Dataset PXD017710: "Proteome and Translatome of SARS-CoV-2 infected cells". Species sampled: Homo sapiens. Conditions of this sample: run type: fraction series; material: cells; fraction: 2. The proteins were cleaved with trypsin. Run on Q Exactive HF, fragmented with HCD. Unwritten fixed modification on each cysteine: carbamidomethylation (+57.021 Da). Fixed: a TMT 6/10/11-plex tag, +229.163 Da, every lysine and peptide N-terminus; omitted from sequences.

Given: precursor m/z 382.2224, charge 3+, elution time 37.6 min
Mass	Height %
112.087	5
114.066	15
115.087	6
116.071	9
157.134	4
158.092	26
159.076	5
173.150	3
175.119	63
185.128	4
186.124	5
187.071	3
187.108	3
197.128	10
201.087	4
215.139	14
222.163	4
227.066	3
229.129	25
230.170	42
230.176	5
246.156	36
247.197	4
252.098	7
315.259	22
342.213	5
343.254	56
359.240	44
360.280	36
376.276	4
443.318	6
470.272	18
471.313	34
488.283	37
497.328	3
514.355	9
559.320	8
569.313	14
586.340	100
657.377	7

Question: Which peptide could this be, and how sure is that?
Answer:
1) LQDAEIAR	0.99

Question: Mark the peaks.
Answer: y1 175.12 | y2 246.16 | y3 359.24 | y4 488.28 | y5 559.32 | b1 343.25 | b2 471.31 | b3 586.34 | b4 657.38 | y1-NH3 158.09 | y2-NH3 229.13 | y3-NH3 342.21 | y4-H2O 470.27 | b3-NH3 569.31 | a1 315.26 | a2 443.32 | int(IA-CO) 157.13 | int(DA-CO) 159.08 | int(IA) 185.13 | int(DA) 187.07 | int(AE) 201.09 | imm R-NH3 112.09 | cleaved tag 230.17

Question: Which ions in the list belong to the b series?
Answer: b1, b2, b3 and b4.

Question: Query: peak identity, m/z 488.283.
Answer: The m/z 488.283 peak is y4, meaning the last 4 residues (EIAR), charge 1+.

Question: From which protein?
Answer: Protein S100-A6 (S100A6, P06703), residues 48 to 55.